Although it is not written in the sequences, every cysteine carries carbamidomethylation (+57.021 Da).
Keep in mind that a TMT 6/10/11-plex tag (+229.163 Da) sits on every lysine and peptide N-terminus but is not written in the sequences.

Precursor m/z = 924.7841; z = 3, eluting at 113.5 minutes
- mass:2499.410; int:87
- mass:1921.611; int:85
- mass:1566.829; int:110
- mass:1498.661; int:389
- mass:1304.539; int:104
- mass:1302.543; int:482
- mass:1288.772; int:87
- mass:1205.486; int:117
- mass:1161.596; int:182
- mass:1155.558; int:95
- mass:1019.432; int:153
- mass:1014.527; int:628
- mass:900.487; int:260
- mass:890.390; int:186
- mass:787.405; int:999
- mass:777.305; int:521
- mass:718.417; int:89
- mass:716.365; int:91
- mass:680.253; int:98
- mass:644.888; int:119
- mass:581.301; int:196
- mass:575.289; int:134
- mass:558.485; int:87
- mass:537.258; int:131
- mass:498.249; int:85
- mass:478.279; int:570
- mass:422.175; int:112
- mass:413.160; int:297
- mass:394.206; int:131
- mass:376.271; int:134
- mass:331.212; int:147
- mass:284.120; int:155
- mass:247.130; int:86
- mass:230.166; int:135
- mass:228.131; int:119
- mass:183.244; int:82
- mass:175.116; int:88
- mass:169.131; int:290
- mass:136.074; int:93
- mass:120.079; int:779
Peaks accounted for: [(120.08, "immonium F"), (175.12, "y1"), (228.13, "internal-LN"), (230.17, "cleaved tag"), (284.12, "internal-PGE"), (331.21, "b1"), (413.16, "internal-PGEE"), (422.18, "y3"), (478.28, "b2"), (537.26, "internal-PPDLN"), (680.25, "y5"), (777.31, "y6"), (787.41, "b5"), (890.39, "y7"), (900.49, "b6"), (1014.53, "b7"), (1019.43, "y8"), (1161.60, "b8"), (1205.49, "y10"), (1302.54, "y11"), (1498.66, "y13")]
Match: TFPPDLNFLPVPGEELPEECSR
Confidence: high
Modified residues: only the fixed ones | Elemental formula: C122[13C]4H191N28[15N]O39S | Precursor mass error: -13.5 ppm | Explained intensity: 75% | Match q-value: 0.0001 | Protein match: Clustered mitochondria protein homolog (Cluh, Q5SW19) | Residues: 569-590 | Measured neutral mass: 2771.330 Da | Residues the ladder does not order: P3-D5, P10-V11, G13-E14, C20-S21

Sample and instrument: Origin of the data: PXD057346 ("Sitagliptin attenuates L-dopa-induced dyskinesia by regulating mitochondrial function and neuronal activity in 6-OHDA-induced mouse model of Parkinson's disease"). The sample was obtained from Mus musculus. Recorded for this sample: run type: fraction series; material: striatum; mixed conditions: vehicle + L-dopa and sitagliptin + L-dopa; fraction: fraction 01. The protein sample was treated with trypsin for digestion. The instrument was Orbitrap Exploris 240, and the fragmentation method was HCD.